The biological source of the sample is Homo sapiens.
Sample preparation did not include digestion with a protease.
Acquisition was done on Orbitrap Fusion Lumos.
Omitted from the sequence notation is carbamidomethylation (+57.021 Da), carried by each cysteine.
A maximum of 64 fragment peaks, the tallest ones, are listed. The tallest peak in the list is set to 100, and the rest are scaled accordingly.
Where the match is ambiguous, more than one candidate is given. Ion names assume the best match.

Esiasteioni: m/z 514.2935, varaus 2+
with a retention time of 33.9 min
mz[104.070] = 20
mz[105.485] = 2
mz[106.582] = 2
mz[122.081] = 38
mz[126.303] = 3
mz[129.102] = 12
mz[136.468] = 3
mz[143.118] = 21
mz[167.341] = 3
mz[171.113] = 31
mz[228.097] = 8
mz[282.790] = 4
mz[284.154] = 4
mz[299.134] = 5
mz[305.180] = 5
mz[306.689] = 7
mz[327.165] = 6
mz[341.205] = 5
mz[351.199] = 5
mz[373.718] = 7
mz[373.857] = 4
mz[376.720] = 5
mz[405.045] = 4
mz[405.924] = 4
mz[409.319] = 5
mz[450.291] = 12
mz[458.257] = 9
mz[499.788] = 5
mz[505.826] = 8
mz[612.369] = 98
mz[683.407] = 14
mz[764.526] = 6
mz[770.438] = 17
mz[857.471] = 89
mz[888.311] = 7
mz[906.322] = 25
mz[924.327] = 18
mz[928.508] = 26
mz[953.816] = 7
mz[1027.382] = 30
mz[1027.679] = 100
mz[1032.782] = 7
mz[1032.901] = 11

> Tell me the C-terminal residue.
It is lysine (K).

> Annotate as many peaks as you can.
y3	305.180
y6	612.369
y6 2+	306.689
y7	683.407
y8	770.438
y9	857.471
y10	928.508
b2	171.113
y1-H2O	129.102
y8-H2O 2+	376.720
b4-H2O	327.165
a2	143.118

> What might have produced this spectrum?
VASSAPPLTGK (99%)

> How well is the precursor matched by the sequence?
The expected m/z is 514.2928, making the error +1.4 ppm.

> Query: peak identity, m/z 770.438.
The m/z 770.438 peak is y8, meaning the last 8 residues (SAPPLTGK), charge 1+.

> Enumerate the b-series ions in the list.
b2.

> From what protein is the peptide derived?
POZ-, AT hook-, and zinc finger-containing protein 1 (PATZ1, Q9HBE1), residues 254 to 264.